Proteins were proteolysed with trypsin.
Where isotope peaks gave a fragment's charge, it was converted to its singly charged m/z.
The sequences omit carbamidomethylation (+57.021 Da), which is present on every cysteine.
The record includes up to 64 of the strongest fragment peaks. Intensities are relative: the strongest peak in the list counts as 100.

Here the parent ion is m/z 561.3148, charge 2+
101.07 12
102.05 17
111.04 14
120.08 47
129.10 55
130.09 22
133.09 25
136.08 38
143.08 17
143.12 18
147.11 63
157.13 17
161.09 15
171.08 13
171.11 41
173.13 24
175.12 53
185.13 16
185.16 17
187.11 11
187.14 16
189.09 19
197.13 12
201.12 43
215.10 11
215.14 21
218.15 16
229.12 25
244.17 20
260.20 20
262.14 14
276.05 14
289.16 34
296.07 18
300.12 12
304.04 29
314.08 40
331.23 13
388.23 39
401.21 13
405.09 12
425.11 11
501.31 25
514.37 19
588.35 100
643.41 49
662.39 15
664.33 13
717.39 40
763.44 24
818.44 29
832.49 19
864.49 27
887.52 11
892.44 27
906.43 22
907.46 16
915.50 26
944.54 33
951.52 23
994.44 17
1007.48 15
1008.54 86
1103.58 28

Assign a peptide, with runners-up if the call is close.
  IGSTTM[Oxidation]LAAIK - 99%

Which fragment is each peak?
{"129.10": "y1-18", "130.09": "y1-17", "143.12": "a2", "147.11": "y1", "171.11": "b2", "260.20": "y2", "331.23": "y3", "662.39": "y6", "763.44": "y7", "864.49": "y8", "887.52": "y9-64", "944.54": "y10-64", "951.52": "y9", "1008.54": "y10"}

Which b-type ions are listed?
b2.